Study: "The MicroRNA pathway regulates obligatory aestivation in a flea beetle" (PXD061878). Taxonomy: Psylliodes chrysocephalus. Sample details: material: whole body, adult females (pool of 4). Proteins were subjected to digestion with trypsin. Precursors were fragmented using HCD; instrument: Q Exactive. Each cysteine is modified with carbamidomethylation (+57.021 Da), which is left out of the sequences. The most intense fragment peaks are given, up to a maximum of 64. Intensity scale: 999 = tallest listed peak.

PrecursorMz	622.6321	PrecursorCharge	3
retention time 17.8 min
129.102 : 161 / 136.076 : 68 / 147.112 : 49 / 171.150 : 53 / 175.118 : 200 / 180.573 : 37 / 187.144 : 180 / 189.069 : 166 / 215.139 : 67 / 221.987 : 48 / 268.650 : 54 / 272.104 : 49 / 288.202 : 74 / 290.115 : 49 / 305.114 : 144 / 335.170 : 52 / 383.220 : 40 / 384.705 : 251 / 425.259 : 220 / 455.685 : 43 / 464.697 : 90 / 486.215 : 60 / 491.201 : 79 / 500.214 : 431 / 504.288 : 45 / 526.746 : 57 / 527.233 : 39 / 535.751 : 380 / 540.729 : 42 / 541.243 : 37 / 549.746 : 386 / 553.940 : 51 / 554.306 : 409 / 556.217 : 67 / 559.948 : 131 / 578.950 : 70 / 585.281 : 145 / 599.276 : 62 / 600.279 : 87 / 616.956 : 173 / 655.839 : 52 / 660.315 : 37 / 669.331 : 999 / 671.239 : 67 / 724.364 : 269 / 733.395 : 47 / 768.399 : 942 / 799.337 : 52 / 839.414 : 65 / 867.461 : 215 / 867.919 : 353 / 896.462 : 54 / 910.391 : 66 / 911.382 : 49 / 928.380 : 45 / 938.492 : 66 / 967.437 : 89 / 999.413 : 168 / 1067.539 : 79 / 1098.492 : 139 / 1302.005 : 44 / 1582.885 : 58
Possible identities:
1. MGTEHDKEAVVDEHLR (99%)
Mass error: +0.4 ppm
Share of listed intensity explained: 74%
Protein's organism: Psylliodes chrysocephalus
Order not shown by the fragments: none
Peaks accounted for:
y(1): 175.118
b(2): 189.069
y(4)-H2O++: 268.650
b(3)-H2O: 272.104
y(2): 288.202
b(3): 290.115
y(5)++: 335.170
y(6)++: 384.705
y(3): 425.259
b(8)-H2O++: 455.685
b(8)++: 464.697
b(9)-H2O++: 491.201
b(9)++: 500.214
b(10)-NH3++: 541.243
b(10)++: 549.746
y(4): 554.306
b(5): 556.217
y(15)+++: 578.950
b(11)++: 599.276
p-NH3+++: 616.956
y(11)++: 655.839
y(5): 669.331
b(6): 671.239
y(12)++: 724.364
y(6): 768.399
b(7): 799.337
y(14)++: 839.414
y(7): 867.461
y(15)++: 867.919
b(8): 928.380
y(8): 938.492
b(9): 999.413
y(9): 1067.539
b(10): 1098.492